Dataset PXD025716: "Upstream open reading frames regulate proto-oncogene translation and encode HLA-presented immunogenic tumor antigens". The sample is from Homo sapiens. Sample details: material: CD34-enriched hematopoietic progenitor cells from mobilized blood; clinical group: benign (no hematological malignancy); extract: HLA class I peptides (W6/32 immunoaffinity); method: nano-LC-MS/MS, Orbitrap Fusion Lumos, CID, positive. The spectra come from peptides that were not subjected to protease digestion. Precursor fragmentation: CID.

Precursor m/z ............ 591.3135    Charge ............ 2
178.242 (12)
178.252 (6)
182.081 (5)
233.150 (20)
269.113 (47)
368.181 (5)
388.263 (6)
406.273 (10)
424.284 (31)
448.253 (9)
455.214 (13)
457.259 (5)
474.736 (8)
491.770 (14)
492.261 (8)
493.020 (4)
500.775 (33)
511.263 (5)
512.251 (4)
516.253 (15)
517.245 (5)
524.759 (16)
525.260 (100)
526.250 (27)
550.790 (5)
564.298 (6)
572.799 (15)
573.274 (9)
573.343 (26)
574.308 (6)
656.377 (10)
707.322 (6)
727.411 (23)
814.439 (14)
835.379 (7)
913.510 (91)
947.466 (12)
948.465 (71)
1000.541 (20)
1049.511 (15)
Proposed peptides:
- DAIRSLASVSY (secure, 99%)
Modified residues: none | Chemical formula: C51H84N14O18 | Calculated monoisotopic mass: 1180.6088 Da | Error: +3.1 ppm | Matched intensity: 44% | Cleavages seen: 5 of 10 | Protein match: ATP-dependent RNA helicase DDX50 (DDX50, Q9BQ39) | Residues: 529-539 | Species: Homo sapiens
Peak assignments: 182.081 = y1; 269.113 = y2; 368.181 = y3; 455.214 = y4; 526.250 = y5; 656.377 = b6; 727.411 = b7; 814.439 = b8; 913.510 = b9; 457.259 = b9²⁺; 1000.541 = b10; 500.775 = b10²⁺; 448.253 = b9-H2O²⁺; 491.770 = b10-H2O²⁺; 492.261 = b10-NH3²⁺